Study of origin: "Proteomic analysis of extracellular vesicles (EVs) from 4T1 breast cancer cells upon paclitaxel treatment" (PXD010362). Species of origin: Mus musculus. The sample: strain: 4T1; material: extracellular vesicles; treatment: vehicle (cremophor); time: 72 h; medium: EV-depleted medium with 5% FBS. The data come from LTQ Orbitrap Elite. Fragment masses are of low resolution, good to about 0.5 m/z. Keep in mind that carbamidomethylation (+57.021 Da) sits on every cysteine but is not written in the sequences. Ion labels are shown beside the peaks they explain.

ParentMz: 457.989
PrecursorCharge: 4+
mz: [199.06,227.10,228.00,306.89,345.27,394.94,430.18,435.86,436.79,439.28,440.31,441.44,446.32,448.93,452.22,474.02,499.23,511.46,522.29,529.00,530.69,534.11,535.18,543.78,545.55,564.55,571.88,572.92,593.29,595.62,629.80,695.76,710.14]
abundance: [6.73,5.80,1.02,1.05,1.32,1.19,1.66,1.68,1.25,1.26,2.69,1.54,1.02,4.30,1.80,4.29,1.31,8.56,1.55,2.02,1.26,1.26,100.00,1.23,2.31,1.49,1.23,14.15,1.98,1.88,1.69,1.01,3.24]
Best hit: unknown
Neutral mass: 1827.927 Da